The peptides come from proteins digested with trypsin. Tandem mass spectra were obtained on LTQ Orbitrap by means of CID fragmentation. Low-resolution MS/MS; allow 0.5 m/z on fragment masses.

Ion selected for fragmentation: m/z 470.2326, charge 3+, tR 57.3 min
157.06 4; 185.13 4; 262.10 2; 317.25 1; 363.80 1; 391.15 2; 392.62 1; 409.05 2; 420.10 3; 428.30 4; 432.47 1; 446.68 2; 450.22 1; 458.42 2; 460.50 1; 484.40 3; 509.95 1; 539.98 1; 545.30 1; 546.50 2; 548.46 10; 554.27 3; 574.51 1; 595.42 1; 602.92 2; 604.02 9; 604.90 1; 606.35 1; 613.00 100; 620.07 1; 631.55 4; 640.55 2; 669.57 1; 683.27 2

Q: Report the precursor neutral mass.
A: 1407.676 Da; that is (m/z − 1.00728) times 3.

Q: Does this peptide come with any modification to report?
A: No, nothing to report.

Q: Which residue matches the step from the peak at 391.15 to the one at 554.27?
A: A difference of 163.12 is observed; it matches tyrosine (Y), residue mass 163.06.

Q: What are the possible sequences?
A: {"AIEQQREYESR": "firm"}

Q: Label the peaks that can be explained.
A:
185.13,b2
391.15,y3
420.10,y6++
428.30,b7++
484.40,y7++
548.46,y8++
554.27,y4
604.02,y9-H2O++
613.00,y9++

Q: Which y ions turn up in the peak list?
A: y3, y4, y6, y7, y8 and y9.

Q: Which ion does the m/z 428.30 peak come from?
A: For m/z 428.30, the assignment is b7++: the first 7 residues (AIEQQRE), charge 2+.

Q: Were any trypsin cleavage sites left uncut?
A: Uncut after R6; total 1.